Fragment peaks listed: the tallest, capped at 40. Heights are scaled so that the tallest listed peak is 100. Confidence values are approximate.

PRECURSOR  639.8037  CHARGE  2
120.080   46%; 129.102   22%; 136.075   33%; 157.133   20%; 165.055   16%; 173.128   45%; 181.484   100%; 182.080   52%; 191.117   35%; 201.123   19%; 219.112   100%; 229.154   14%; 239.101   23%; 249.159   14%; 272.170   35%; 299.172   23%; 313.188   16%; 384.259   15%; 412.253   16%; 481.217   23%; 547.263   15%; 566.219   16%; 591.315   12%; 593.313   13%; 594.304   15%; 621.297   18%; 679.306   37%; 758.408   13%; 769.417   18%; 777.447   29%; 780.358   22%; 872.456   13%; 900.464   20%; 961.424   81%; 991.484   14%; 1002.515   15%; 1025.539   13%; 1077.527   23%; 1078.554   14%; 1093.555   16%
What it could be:
1) FAVPESDHLTY [0.60]
Observed mass: 1277.593 Da
Annotation:
120.080   46% "immonium F"; 129.102   22% "n/a"; 136.075   33% "immonium Y"; 157.133   20% "n/a"; 165.055   16% "n/a"; 173.128   45% "n/a"; 181.484   100% "n/a"; 182.080   52% "y1"; 191.117   35% "a2"; 201.123   19% "n/a"; 219.112   100% "b2"; 229.154   14% "n/a"; 239.101   23% "n/a"; 249.159   14% "n/a"; 272.170   35% "n/a"; 299.172   23% "n/a"; 313.188   16% "n/a"; 384.259   15% "n/a"; 412.253   16% "n/a"; 481.217   23% "y8 2+"; 547.263   15% "n/a"; 566.219   16% "int PESDH"; 591.315   12% "n/a"; 593.313   13% "n/a"; 594.304   15% "n/a"; 621.297   18% "n/a"; 679.306   37% "int PESDHL"; 758.408   13% "n/a"; 769.417   18% "n/a"; 777.447   29% "n/a"; 780.358   22% "n/a"; 872.456   13% "n/a"; 900.464   20% "n/a"; 961.424   81% "y8"; 991.484   14% "n/a"; 1002.515   15% "n/a"; 1025.539   13% "n/a"; 1077.527   23% "n/a"; 1078.554   14% "n/a"; 1093.555   16% "n/a"

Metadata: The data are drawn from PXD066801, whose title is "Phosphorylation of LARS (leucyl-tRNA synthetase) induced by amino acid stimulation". organism=Homo sapiens. Recorded for this sample: strain: HEK293T; material: cells; genotype: overexpression of FLAG-tagged LARS; extract: anti-FLAG affinity purification, in-gel digest of LARS band. Cleavage enzyme: trypsin. For these measurements the instrument was Orbitrap Eclipse.